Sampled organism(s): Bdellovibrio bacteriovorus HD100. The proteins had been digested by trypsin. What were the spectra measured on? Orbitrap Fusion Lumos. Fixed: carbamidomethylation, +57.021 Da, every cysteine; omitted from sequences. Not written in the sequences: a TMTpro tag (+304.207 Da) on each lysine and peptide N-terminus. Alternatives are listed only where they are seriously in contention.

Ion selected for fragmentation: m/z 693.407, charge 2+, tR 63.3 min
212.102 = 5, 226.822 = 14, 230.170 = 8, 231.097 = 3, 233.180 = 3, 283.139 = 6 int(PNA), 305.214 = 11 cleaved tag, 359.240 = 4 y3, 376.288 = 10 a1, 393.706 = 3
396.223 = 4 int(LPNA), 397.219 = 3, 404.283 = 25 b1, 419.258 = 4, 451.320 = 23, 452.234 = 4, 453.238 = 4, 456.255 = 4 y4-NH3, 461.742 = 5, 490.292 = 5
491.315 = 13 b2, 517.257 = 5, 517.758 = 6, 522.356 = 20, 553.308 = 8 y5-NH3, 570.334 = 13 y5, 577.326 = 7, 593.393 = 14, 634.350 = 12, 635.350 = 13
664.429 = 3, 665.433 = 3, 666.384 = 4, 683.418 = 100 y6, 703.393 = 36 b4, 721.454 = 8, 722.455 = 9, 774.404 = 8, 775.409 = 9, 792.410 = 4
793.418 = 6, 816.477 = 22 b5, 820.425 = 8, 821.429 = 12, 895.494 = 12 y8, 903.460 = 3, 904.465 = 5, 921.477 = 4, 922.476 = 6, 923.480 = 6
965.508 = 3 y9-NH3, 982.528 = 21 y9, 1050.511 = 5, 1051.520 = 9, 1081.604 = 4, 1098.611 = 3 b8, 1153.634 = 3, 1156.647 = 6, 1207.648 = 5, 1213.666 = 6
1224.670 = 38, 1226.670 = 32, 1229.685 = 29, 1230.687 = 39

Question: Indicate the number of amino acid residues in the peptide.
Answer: Number of residues: 10.

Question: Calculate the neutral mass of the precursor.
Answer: The calculation (m/z − 1.00728) × 2 returns 1384.799 Da.

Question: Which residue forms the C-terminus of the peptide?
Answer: The residue is arginine (R).

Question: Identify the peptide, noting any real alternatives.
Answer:
1) VSPDLPNALR (0.99)
Probable second peptide in the scan: NASGWTEMTAGAAAK, 3+, precursor 692.03. Ions: y1 451.320, b2 490.292, y2 522.356, b3 577.326, y3 593.393, b4 634.350, y4 664.429, y5 721.454, b5 820.425, b6 921.477, b7 1050.511